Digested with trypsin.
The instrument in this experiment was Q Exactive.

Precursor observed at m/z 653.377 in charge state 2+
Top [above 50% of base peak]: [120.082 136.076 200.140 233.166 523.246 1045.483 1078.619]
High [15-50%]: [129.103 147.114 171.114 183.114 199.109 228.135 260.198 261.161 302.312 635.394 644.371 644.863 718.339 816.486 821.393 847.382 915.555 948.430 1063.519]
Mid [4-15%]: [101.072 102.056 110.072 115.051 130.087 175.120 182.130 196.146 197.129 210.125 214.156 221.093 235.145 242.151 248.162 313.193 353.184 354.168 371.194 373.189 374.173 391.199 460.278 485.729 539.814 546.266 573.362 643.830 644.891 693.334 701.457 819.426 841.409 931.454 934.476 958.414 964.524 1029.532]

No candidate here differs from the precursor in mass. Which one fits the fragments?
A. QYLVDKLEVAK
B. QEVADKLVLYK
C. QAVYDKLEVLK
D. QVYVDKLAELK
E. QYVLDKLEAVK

D, sequence QVYVDKLAELK.

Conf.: high
Identified fragments: 101.072 -> a1; 102.056 -> immonium E; 129.103 -> y1-H2O; 130.087 -> y1-NH3; 136.076 -> immonium Y; 147.114 -> y1; 200.140 -> a2; 210.125 -> b2-H2O; 228.135 -> b2; 260.198 -> y2; 373.189 -> b3-H2O; 374.173 -> b3-NH3; 391.199 -> b3; 460.278 -> y4; 539.814 -> y9^2; 573.362 -> y5; 644.371 -> precursor-H2O^2; 644.863 -> precursor-NH3^2; 701.457 -> y6; 816.486 -> y7; 915.555 -> y8; 1029.532 -> b9-NH3; 1078.619 -> y9